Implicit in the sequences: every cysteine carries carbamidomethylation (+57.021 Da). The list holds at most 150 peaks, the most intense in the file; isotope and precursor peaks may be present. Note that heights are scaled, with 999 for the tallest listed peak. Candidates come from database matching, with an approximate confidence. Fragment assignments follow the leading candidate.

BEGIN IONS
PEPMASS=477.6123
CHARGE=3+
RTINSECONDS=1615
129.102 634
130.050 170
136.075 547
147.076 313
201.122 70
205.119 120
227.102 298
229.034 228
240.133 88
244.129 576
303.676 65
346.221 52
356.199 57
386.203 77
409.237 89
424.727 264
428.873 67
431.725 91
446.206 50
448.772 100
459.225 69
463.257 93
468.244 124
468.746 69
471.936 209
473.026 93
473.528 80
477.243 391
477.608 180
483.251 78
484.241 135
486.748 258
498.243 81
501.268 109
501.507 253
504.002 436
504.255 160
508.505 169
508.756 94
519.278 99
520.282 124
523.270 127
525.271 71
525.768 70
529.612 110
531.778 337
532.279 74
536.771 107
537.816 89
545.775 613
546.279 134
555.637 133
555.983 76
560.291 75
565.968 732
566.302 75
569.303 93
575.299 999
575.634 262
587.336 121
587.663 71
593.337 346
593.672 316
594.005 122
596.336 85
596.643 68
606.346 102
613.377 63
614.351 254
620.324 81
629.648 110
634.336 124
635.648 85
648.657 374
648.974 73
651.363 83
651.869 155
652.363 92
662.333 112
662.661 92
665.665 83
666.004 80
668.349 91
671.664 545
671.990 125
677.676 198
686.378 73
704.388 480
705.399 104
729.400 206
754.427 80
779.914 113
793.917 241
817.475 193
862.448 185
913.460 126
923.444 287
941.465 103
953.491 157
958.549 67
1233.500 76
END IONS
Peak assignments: 205.119 = y2 +SV, 519.278 = y5 +KGE, 704.388 = y7 +GK, 817.475 = y8 +I, 409.237 = y8(2+), 537.816 = y11(2+) +GSI, 587.336 = y12(2+) +V, 651.869 = y13(2+) +E, 501.268 = b5, 614.351 = b6 +I, 686.378 = y7-H2O, 240.133 = b2-H2O, 483.251 = b5-H2O, 484.241 = b5-NH3, 596.336 = b6-H2O, 471.936 = prec-NH3(3+)
Call: KEVGSIIGKKGESV
Confidence: confident
Chemical formula: C62H111N17O21
Precursor error: +0.7 ppm
Intensity explained: 13%
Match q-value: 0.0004
Neutral mass: 1429.815 Da
Order not fixed by the main ion series: G4-S5, G8-K9, K10-E12, S13-V14

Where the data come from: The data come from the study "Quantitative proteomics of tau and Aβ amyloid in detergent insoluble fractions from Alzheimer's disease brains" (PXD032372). The specimen is from Homo sapiens. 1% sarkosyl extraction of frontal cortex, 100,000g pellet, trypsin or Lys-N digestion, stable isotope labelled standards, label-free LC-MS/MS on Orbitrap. The sample: material: frontal cortex; clinical group: Alzheimer's disease. Protease: Lys-N. Instrument: Orbitrap Eclipse, HCD.